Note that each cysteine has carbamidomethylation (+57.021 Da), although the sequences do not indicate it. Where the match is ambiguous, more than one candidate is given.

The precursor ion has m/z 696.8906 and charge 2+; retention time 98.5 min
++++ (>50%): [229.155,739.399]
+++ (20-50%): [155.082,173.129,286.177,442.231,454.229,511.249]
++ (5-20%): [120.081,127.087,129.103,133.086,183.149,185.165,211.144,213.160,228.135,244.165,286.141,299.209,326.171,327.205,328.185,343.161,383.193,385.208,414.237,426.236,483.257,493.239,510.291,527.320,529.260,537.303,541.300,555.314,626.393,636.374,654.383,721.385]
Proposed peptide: VLDGLGVPIDGAGPL
P(correct): 98%
Mods: none | Formula: C63H105N15O20 | Calculated monoisotopic mass: 1391.7660 Da | Precursor mass error: +0.4 ppm | Share of listed intensity explained: 74% | Bonds covered: 9 of 14 | Source protein: ATP synthase subunit alpha (Esi_0026_0111, D8LJM3) | Residues: 151-165 | Organism: Ectocarpus siliculosus | Neutral mass: 1391.767 Da | Termini: one end was not made by the enzyme | Order not shown by the fragments: V1-L2, L5-G6, P8-I9, G11-A12, P14-L15
Ions assigned: 127.087 (internal GP-28) | 155.082 (internal GP) | 185.165 (a2) | 211.144 (y2-18) | 213.160 (b2) | 228.135 (internal GLG) | 229.155 (y2) | 286.141 (internal LDG) | 286.177 (y3) | 326.171 (internal PID) | 327.205 (internal GLGV) | 328.185 (b3) | 343.161 (internal DGLG) | 383.193 (internal PIDG) | 385.208 (b4) | 414.237 (y5) | 454.229 (internal PIDGA) | 511.249 (y6-18) | 527.320 (a6) | 529.260 (y6) | 537.303 (b6-18) | 555.314 (b6) | 636.374 (b7-18) | 654.383 (b7) | 721.385 (y8-18) | 739.399 (y8)

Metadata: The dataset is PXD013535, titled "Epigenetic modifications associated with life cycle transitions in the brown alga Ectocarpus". Source organism: Ectocarpus siliculosus. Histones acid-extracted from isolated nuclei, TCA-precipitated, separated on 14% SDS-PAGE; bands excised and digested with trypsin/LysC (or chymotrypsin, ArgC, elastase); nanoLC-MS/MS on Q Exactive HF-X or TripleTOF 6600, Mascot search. Recorded for this sample: strain: Ec32; material: histones from isolated nuclei; extract: acid-extracted histones, SDS-PAGE gel band, protease digest. Digestion enzyme: trypsin. The measurements used Q Exactive HF-X as the mass spectrometer and HCD for fragmentation.